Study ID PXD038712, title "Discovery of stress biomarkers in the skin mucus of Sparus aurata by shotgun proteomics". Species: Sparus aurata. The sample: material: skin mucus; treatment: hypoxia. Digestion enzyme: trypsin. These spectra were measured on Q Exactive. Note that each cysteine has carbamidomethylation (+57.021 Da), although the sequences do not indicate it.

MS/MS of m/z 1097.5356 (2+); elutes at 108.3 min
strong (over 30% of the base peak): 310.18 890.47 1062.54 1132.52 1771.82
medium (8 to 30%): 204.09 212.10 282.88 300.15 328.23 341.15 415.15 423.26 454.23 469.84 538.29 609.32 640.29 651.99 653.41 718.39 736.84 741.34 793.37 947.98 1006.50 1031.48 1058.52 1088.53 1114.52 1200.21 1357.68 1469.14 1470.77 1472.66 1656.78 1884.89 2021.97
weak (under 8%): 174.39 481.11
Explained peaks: 310.18 [y2], 423.26 [y3], 538.29 [y4], 609.32 [y5], 1062.54 [y9], 890.47 [y15 2+], 947.98 [y16 2+], 415.15 [b4], 1031.48 [b9], 1132.52 [b10], 1472.66 [b13], 736.84 [b13 2+], 793.37 [b14 2+], 1656.78 [b15], 1771.82 [b16], 1884.89 [b17], 1114.52 [b10-H2O], 1088.53 [prec-H2O 2+], 212.10 [internal-PN], 300.15 [internal-LAD], 341.15 [internal-PNE], 454.23 [internal-PNEL], 640.29 [internal-PNELAD], 718.39 [internal-PSRYIT]
Matches:
  SPDDPSRYITPNELADLYK (high, 99%)
Modified residues: none
Elemental formula: C97H148N24O34
Share of listed intensity explained: 79%
Source protein: phosphopyruvate hydratase (eno1b, A0A671XLB5)
Residues: 319-337
Observed mass: 2193.057 Da
Residues the ladder does not order: S1-D3, P5-I9, P11-E13, Y18-K19